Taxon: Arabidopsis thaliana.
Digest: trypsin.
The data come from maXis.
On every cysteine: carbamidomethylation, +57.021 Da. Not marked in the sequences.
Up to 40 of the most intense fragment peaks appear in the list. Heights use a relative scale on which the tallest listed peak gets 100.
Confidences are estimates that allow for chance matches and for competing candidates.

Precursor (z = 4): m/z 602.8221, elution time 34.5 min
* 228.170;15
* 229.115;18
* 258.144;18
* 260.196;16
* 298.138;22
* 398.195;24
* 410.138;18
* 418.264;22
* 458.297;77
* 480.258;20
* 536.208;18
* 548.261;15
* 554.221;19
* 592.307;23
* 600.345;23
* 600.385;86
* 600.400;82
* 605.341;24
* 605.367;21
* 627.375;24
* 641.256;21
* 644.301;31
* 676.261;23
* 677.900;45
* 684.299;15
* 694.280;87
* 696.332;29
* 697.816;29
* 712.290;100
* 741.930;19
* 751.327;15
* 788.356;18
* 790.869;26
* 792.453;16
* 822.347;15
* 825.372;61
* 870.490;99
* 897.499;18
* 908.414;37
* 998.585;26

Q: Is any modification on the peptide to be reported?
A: No modification to report.

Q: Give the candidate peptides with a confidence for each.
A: ETHGESAITQTGVVKPESVPTLK
Posterior probability: 0.99

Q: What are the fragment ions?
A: 228.17 is internal VK, 258.14 is internal TGV, 260.20 is y2, 458.30 is y4, 536.21 is b5-H2O, 554.22 is b5, 627.38 is y12^2+, 641.26 is b6, 677.90 is y13^2+, 694.28 is b7-H2O, 712.29 is b7, 741.93 is y14^2+, 792.45 is y15^2+, 825.37 is b8, 870.49 is y8, 908.41 is b9-H2O, 998.59 is y9